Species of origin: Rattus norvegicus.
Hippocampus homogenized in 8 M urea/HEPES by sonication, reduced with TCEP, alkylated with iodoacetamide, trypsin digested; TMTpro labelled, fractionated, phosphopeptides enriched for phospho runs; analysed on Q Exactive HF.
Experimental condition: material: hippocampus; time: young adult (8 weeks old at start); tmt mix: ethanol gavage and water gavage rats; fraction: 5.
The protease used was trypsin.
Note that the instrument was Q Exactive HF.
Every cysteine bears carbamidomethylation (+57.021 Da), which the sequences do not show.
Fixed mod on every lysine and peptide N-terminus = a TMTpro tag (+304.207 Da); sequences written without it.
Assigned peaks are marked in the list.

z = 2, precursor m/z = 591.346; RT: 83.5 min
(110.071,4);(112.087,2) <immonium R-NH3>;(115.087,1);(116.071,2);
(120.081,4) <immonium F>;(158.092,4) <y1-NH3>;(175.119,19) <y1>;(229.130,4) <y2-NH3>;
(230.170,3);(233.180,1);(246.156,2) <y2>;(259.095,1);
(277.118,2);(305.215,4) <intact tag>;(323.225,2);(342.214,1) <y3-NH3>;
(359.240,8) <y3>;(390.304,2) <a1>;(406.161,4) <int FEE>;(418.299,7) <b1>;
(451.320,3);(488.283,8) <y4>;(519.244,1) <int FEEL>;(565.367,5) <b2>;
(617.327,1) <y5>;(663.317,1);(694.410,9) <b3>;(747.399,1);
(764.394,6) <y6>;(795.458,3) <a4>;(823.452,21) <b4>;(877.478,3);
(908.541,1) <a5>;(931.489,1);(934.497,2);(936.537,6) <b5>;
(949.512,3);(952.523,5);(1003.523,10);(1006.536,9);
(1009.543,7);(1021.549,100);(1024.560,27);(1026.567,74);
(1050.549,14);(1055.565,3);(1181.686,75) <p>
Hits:
* LFEELAR - 99%
Chemical formula: C48[13C]7H89N11[15N]2O15 | Theoretical neutral mass: 1180.6777 Da | Intensity explained: 42% | Backbone bonds with an ion: 6 of 6 | Measured neutral mass: 1180.677 Da | Cleavage: one end was not made by the enzyme | Stretches of unproven order: none